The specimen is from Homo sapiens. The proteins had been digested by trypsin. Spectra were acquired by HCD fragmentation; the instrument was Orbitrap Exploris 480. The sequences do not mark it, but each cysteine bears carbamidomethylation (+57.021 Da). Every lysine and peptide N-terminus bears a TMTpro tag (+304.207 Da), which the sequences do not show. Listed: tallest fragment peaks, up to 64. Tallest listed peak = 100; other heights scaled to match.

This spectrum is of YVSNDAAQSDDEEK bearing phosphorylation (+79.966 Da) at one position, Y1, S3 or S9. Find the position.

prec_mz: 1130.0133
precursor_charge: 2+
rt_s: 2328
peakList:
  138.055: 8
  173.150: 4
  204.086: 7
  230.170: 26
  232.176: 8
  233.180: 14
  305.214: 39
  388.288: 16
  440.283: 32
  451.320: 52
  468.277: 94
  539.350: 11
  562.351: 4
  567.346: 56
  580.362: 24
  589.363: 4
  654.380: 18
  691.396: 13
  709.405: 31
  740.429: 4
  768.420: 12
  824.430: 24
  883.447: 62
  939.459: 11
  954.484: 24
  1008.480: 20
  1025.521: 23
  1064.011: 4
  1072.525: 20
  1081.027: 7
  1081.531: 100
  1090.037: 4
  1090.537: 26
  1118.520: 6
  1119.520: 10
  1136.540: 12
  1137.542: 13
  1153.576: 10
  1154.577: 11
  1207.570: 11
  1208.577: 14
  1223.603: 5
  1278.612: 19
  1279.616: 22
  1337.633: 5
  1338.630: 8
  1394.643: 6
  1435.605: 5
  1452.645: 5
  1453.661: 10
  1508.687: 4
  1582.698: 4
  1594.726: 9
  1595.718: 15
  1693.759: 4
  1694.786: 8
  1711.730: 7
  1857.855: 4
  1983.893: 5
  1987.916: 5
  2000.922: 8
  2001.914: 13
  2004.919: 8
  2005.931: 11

Modification at S9 explains b5 at 883.447, b6 at 954.484 and b7 at 1025.521; modification at S3 does not. Localization to S9 is in line with b1 at 468.277, b2 at 567.346 and b5 at 883.447; localization to Y1 is not. The modification sits at S9, so the peptide is YVSNDAAQS(ph)DDEEK.

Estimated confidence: firm
Ions assigned: 451.320 is y1, 580.362 is y2, 709.405 is y3, 824.430 is y4, 939.459 is y5, 468.277 is b1, 567.346 is b2, 654.380 is b3, 768.420 is b4, 883.447 is b5, 954.484 is b6, 1025.521 is b7, 1153.576 is b8, 1435.605 is b10, 562.351 is y2-H2O, 691.396 is y3-H2O, 1207.570 is y8-H3PO4, 1278.612 is y9-H3PO4, 1594.726 is y12-H3PO4, 1337.633 is b10-H3PO4, 1452.645 is b11-H3PO4, 440.283 is a1, 539.350 is a2, 740.429 is a4, 1081.027 is precursor-H3PO4 2+, 305.214 is intact tag, 1154.577 is b8 iso1, 1208.577 is y8-H3PO4 iso1, 1279.616 is y9-H3PO4 iso1, 1338.630 is b10-H3PO4 iso1, 1595.718 is y12-H3PO4 iso1